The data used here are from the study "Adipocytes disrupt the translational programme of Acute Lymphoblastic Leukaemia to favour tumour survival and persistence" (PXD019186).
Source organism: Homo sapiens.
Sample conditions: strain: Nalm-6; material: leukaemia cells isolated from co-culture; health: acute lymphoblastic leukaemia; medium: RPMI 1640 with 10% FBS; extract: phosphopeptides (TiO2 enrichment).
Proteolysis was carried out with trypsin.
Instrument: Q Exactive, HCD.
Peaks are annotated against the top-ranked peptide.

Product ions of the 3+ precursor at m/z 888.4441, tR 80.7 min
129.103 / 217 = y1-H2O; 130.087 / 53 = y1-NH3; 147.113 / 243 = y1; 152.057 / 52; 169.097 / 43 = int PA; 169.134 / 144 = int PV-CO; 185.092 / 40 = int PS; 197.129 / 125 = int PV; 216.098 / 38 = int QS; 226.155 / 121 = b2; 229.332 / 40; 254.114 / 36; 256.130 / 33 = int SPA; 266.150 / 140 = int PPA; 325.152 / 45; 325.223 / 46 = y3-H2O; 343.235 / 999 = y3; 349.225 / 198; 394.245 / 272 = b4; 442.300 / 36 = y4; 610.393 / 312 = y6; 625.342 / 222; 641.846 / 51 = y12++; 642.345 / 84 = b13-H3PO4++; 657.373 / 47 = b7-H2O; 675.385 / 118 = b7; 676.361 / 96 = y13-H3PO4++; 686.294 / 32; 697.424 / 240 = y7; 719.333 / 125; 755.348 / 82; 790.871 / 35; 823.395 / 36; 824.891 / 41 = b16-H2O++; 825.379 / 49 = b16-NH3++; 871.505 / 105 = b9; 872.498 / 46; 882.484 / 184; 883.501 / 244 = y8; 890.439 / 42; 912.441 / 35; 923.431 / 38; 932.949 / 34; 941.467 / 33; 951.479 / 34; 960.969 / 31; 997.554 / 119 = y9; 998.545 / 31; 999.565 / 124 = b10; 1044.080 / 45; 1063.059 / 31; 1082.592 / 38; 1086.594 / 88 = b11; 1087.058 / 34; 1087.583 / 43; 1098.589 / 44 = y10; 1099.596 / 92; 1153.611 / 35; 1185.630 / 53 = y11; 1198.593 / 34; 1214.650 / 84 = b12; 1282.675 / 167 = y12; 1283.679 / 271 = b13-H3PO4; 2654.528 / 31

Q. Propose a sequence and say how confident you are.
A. {"KPPAPPSPVQSQS[+79.9663]PSTNWSPAVPVK": "secure"}

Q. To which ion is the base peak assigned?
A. The peak at m/z 343.235 is y3: the last 3 residues (PVK), charge 1+.